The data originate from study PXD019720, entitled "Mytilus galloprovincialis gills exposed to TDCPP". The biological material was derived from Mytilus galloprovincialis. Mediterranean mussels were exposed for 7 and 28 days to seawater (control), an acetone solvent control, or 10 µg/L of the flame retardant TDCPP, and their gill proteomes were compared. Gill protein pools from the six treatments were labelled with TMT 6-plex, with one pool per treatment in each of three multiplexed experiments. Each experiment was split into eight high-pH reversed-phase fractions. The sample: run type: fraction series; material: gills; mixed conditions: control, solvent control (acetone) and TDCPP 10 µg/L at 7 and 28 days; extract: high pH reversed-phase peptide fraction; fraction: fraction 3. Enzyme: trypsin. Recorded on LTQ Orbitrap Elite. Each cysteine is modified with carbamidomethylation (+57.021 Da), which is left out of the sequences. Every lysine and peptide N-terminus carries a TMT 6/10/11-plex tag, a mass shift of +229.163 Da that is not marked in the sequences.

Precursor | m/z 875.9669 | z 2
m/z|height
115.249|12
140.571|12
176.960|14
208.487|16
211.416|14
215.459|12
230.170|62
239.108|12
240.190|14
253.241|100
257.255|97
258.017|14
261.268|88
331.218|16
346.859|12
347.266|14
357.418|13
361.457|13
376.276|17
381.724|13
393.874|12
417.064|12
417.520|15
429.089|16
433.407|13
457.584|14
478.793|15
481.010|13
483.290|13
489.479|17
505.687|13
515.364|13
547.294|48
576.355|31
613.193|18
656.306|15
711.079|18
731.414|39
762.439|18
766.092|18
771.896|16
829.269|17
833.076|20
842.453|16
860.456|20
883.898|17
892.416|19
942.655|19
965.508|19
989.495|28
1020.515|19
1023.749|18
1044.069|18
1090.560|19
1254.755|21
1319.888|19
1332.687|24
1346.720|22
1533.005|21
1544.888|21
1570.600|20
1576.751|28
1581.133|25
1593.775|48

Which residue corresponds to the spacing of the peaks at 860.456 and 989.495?
The observed gap, 129.039, agrees with the residue mass of glutamate (E), 129.043.

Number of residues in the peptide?
Length: 11 residues.

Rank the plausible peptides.
TTDLAEEWAEK, probability 99%

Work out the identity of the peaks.
y1 (376.28) | y3 (576.36) | y4 (762.44) | y6 (1020.52) | b1 (331.22) | b3 (547.29) | b5 (731.41) | b6 (860.46) | b7 (989.50) | b6-H2O (842.45) | cleaved tag (230.17)

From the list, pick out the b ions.
b1, b3, b5, b6 and b7.

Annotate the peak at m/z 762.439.
m/z 762.439 is assigned as y4, that is, the last 4 residues (WAEK), charge 1+.

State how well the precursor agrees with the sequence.
The mass error is +0.1 ppm, as the calculated m/z is 875.9668.

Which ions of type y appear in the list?
y1, y3, y4 and y6.